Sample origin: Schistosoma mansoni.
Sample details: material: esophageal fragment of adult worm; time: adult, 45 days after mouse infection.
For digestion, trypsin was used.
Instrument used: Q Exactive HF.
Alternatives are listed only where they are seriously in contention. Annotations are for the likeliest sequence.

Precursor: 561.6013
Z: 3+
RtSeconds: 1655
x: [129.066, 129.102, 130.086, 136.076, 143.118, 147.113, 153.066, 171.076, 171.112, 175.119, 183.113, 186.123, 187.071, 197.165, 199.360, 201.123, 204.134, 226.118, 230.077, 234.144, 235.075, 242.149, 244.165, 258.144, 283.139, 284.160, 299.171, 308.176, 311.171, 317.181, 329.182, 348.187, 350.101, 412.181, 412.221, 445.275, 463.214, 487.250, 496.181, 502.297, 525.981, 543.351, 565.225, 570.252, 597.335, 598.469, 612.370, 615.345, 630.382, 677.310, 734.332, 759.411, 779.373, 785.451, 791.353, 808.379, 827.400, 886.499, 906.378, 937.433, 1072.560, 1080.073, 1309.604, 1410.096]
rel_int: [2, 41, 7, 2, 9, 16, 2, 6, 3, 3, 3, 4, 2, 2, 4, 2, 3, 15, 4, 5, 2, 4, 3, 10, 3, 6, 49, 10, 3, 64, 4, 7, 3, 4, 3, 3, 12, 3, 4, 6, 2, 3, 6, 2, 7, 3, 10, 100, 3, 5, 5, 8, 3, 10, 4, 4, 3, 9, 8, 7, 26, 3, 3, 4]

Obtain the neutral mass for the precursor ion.
Evaluating 3 × (m/z − 1.00728) gives 1681.782 Da.

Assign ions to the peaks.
[(147.113, "y_1"), (234.144, "y_2"), (348.187, "y_3"), (463.214, "y_4"), (677.310, "y_6"), (734.332, "y_7"), (791.353, "y_8"), (906.378, "y_9"), (543.351, "b_5"), (630.382, "b_6"), (129.102, "y_1-18"), (130.086, "y_1-17"), (612.370, "b_6-18"), (759.411, "b_7-18")]

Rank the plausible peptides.
KLSTLSM[Oxidation]DGGDVDNSK
How sure: confident
Close rivals: none